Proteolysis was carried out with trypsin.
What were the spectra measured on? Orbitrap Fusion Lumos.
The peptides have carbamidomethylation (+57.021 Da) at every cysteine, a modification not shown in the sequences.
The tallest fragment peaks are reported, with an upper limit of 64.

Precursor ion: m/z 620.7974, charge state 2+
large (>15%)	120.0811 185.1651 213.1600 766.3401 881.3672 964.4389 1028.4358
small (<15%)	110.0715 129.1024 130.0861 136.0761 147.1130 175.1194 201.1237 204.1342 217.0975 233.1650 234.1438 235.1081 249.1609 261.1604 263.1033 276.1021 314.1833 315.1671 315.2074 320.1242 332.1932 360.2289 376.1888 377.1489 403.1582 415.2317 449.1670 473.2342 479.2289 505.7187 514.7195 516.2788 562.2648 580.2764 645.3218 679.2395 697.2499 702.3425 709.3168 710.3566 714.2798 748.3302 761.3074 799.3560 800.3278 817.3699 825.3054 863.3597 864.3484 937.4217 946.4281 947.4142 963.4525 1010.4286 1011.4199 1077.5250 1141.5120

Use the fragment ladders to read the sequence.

Precursor neutral mass is 1239.580 Da (m/z 620.7974, charge state 2+).

Reading the y ions from the C-terminus, with water plus a proton (19.018) as the start:
y1 147.1130: +128.0952 = K
y2 204.1342: +57.0212 = G
y3 332.1932: +128.0590 = Q
y4 479.2289: +147.0357 = M(+15.99)
y5 580.2764: +101.0475 = T
y6 709.3168: +129.0404 = E
y7 766.3401: +57.0233 = G
y8 881.3672: +115.0271 = D
y9 1028.4358: +147.0686 = F
y10 1141.5120: +113.0762 = L/I
From the final y ion to the whole peptide (MH+): 99.08 = V

Series: b; read from: N-terminus; start: a proton (1.007):
b2 213.1600: +212.1527 = maybe L/I + V; order not shown
b3 360.2289: +147.0689 = F

Peptide match VIFDGETM[+15.9949]QGK; calc. mass 1239.581 Da. The ladders do not distinguish L from I.

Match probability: 0.99
Labelled peaks:
| m/z | ion |
|---|---|
| 120.08 | imm F |
| 129.10 | y1-H2O |
| 130.09 | y1-NH3 |
| 147.11 | y1 |
| 185.17 | a2 |
| 204.13 | y2 |
| 213.16 | b2 |
| 233.17 | internal IF-CO |
| 235.11 | internal FD-CO |
| 261.16 | internal IF |
| 263.10 | internal FD |
| 276.10 | internal M[+15.9949]Q |
| 314.18 | y3-H2O |
| 315.17 | y3-NH3 |
| 320.12 | internal FDG |
| 332.19 | y3 |
| 360.23 | b3 |
| 376.19 | internal IFD |
| 377.15 | internal TM[+15.9949]Q |
| 415.23 | y4-CH4SO |
| 449.17 | internal FDGE |
| 479.23 | y4 |
| 505.72 | y9-H2O++ |
| 514.72 | y9++ |
| 516.28 | y5-CH4SO |
| 562.26 | y5-H2O |
| 580.28 | y5 |
| 645.32 | y6-CH4SO |
| 702.34 | y7-CH4SO |
| 709.32 | y6 |
| 748.33 | y7-H2O |
| 766.34 | y7 |
| 817.37 | y8-CH4SO |
| 863.36 | y8-H2O |
| 864.35 | y8-NH3 |
| 881.37 | y8 |
| 964.44 | y9-CH4SO |
| 1010.43 | y9-H2O |
| 1028.44 | y9 |
| 1077.53 | y10-CH4SO |
| 1141.51 | y10 |